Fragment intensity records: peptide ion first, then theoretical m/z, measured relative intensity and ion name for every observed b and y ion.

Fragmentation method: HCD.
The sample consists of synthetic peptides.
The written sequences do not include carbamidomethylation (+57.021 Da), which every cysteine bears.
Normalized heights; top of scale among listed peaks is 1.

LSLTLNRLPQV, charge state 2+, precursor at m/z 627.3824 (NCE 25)
BEGIN PEAKS
118.09 0.01 [y1+]
201.12 0.14 [b2+]
246.14 0.03 [y2+]
314.21 0.04 [b3+]
343.20 1.00 [y3+]
399.75 0.03 [b7++]
415.26 0.14 [b4+]
456.28 0.12 [y4+]
470.78 0.04 [y8++]
504.81 0.07 [b9++]
527.32 0.16 [y9++]
528.34 0.03 [b5+]
568.84 0.23 [b10++]
570.84 0.03 [y10++]
612.38 0.08 [y5+]
726.43 0.35 [y6+]
798.48 0.14 [b7+]
839.51 0.27 [y7+]
911.57 0.82 [b8+]
940.56 0.35 [y8+]
1053.64 0.10 [y9+]
1136.68 0.02 [b10+]
1140.67 0.04 [y10+]
END PEAKS

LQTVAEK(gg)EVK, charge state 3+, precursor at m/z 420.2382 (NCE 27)
BEGIN PEAKS
147.11 0.31 [y1+]
242.15 0.53 [b2+]
246.18 0.29 [y2+]
309.18 0.02 [y4++]
343.20 0.14 [b3+]
373.71 0.02 [y5++]
375.22 0.14 [y3+]
409.22 0.15 [y6++]
442.27 0.07 [b4+]
458.76 0.09 [y7++]
509.28 0.10 [y8++]
513.30 0.04 [b5+]
617.36 0.39 [y4+]
642.35 0.01 [b6+]
746.40 0.29 [y5+]
817.44 1.00 [y6+]
916.51 0.09 [y7+]
1017.56 0.01 [y8+]
END PEAKS

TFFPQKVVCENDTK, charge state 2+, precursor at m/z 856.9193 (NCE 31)
BEGIN PEAKS
147.11 0.12 [y1+]
248.16 0.42 [y2+]
249.12 0.81 [b2+]
363.19 0.06 [y3+]
396.19 0.10 [b3+]
477.23 0.10 [y4+]
546.77 0.03 [y9++]
606.27 0.08 [y5+]
610.80 0.04 [y10++]
659.33 1.00 [y11++]
732.86 0.52 [y12++]
766.30 0.28 [y6+]
806.40 0.01 [y13++]
848.47 0.12 [b7+]
865.37 0.38 [y7+]
947.53 0.07 [b8+]
964.44 0.38 [y8+]
1092.54 0.33 [y9+]
1220.59 0.08 [y10+]
1317.65 0.60 [y11+]
1464.72 0.05 [y12+]
1465.68 0.10 [b12+]
END PEAKS

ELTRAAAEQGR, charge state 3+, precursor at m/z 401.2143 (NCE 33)
BEGIN PEAKS
175.12 0.27 [y1+]
232.14 0.47 [y2+]
243.13 0.03 [b2+]
344.18 0.05 [b3+]
360.20 0.99 [y3+]
421.72 0.03 [b8++]
429.73 0.18 [y8++]
480.25 1.00 [y9++]
489.24 0.63 [y4+]
500.28 0.01 [b4+]
536.80 0.22 [y10++]
560.28 0.67 [y5+]
631.32 0.10 [y6+]
642.36 0.03 [b6+]
702.35 0.10 [y7+]
713.39 0.04 [b7+]
END PEAKS

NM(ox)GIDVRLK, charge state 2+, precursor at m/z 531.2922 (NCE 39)
BEGIN PEAKS
147.11 0.06 [y1+]
260.20 0.05 [y2+]
262.09 0.27 [b2+]
319.11 0.07 [b3+]
400.75 0.03 [y7++]
416.30 0.12 [y3+]
474.27 0.04 [y8++]
515.37 1.00 [y4+]
630.39 0.58 [y5+]
743.48 0.14 [y6+]
800.50 0.70 [y7+]
END PEAKS

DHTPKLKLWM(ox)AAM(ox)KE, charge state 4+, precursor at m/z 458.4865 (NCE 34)
BEGIN PEAKS
148.06 0.65 [y1+]
212.10 0.04 [y3++]
247.62 0.04 [y4++]
253.09 1.00 [b2+]
276.16 0.31 [y2+]
283.14 0.05 [y5++]
290.15 0.07 [b5++]
346.69 0.05 [b6++]
354.14 0.51 [b3+]
356.65 0.03 [y6++]
373.88 0.13 [b9+++]
410.74 0.06 [b7++]
418.22 0.04 [y10+++]
422.89 0.07 [b10+++]
423.19 0.27 [y3+]
446.57 0.12 [b11+++]
451.19 0.02 [b4+]
460.92 0.05 [y11+++]
467.28 0.06 [b8++]
470.25 0.06 [b12+++]
493.27 0.03 [y12+++]
494.23 0.28 [y4+]
526.95 0.04 [y13+++]
560.32 0.05 [b9++]
565.27 0.31 [y5+]
570.28 0.06 [y9++]
579.29 0.03 [b5+]
626.83 0.06 [y10++]
633.84 0.04 [b10++]
669.36 0.04 [b11++]
690.87 0.02 [y11++]
692.37 0.03 [b6+]
704.87 0.03 [b12++]
712.30 0.04 [y6+]
END PEAKS

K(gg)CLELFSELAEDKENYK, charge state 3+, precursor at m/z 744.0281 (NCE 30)
BEGIN PEAKS
147.11 0.25 [y1+]
310.18 0.16 [y2+]
323.15 0.02 [b4++]
341.18 0.10 [y5++]
379.70 0.03 [b5++]
398.70 0.10 [y6++]
403.18 0.36 [b2+]
424.22 0.20 [y3+]
453.23 0.07 [b6++]
463.22 0.08 [y7++]
496.75 0.11 [b7++]
498.74 0.39 [y8++]
516.26 0.25 [b3+]
553.26 0.23 [y4+]
555.28 0.34 [y9++]
561.27 0.10 [b8++]
617.81 0.04 [b9++]
619.80 0.08 [y10++]
645.30 0.26 [b4+]
663.31 0.34 [y11++]
681.36 0.27 [y5+]
736.85 0.29 [y12++]
758.39 0.55 [b5+]
793.39 0.27 [y13++]
796.38 0.41 [y6+]
857.91 0.32 [y14++]
903.93 0.07 [b14++]
905.45 0.32 [b6+]
914.45 0.62 [y15++]
925.43 0.65 [y7+]
960.95 0.06 [b15++]
992.49 0.16 [b7+]
994.47 0.34 [y16++]
996.46 1.00 [y8+]
1109.55 0.34 [y9+]
1121.53 0.38 [b8+]
1234.61 0.05 [b9+]
1238.59 0.13 [y10+]
1305.65 0.02 [b10+]
1325.62 0.21 [y11+]
1434.69 0.01 [b11+]
1472.69 0.09 [y12+]
1585.77 0.02 [y13+]
END PEAKS

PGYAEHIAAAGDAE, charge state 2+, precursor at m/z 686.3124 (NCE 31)
BEGIN PEAKS
148.06 0.43 [y1+]
155.08 0.15 [b2+]
219.10 0.42 [y2+]
318.14 0.09 [b3+]
334.12 0.03 [y3+]
384.69 0.15 [b7++]
389.18 0.06 [b4+]
391.15 0.06 [y4+]
420.21 0.34 [b8++]
455.72 0.41 [b9++]
462.18 0.10 [y5+]
491.24 0.16 [b10++]
518.22 0.12 [b5+]
519.75 0.07 [b11++]
533.22 0.07 [y6+]
577.27 1.00 [b12++]
604.26 0.07 [y7+]
612.79 0.06 [b13++]
655.28 0.47 [b6+]
717.34 0.02 [y8+]
768.37 0.36 [b7+]
839.40 0.29 [b8+]
854.40 0.03 [y9+]
910.44 0.28 [b9+]
981.48 0.19 [b10+]
1038.50 0.09 [b11+]
1054.48 0.02 [y11+]
1153.53 0.26 [b12+]
1217.54 0.02 [y12+]
1224.56 0.09 [b13+]
1274.56 0.04 [y13+]
END PEAKS

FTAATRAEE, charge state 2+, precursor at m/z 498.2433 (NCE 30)
BEGIN PEAKS
148.06 0.03 [y1+]
249.12 0.19 [b2+]
320.16 0.02 [b3+]
424.72 0.01 [b8++]
504.24 0.03 [y4+]
605.29 0.14 [y5+]
676.33 0.35 [y6+]
719.38 0.02 [b7+]
747.36 1.00 [y7+]
848.43 0.31 [b8+]
END PEAKS

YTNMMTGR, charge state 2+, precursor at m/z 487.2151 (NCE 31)
BEGIN PEAKS
175.12 0.05 [y1+]
232.14 0.06 [y2+]
265.12 0.18 [b2+]
333.19 0.20 [y3+]
355.16 0.01 [y6++]
379.16 0.09 [b3+]
464.23 0.41 [y4+]
595.27 0.33 [y5+]
709.31 1.00 [y6+]
810.36 0.40 [y7+]
END PEAKS

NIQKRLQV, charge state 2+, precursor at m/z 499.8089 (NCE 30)
BEGIN PEAKS
118.09 0.13 [y1+]
228.13 0.24 [b2+]
356.19 0.06 [b3+]
377.24 0.12 [b6++]
386.25 0.16 [y6++]
442.79 0.15 [y7++]
515.33 0.13 [y4+]
643.42 0.37 [y5+]
753.47 0.12 [b6+]
771.48 1.00 [y6+]
END PEAKS

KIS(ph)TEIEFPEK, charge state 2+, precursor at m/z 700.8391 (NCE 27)
BEGIN PEAKS
147.11 0.23 [y1+]
242.19 0.30 [b2+]
276.16 0.09 [y2+]
373.21 1.00 [y3+]
409.18 0.05 [b3+]
520.28 0.54 [y4+]
639.27 0.10 [b5+]
649.32 0.17 [y5+]
752.36 0.08 [b6+]
762.40 0.15 [y6+]
881.40 0.31 [b7+]
891.45 0.11 [y7+]
992.49 0.25 [y8+]
1028.47 0.33 [b8+]
1125.52 0.02 [b9+]
1159.49 0.25 [y9+]
1254.57 0.08 [b10+]
1272.58 0.06 [y10+]
END PEAKS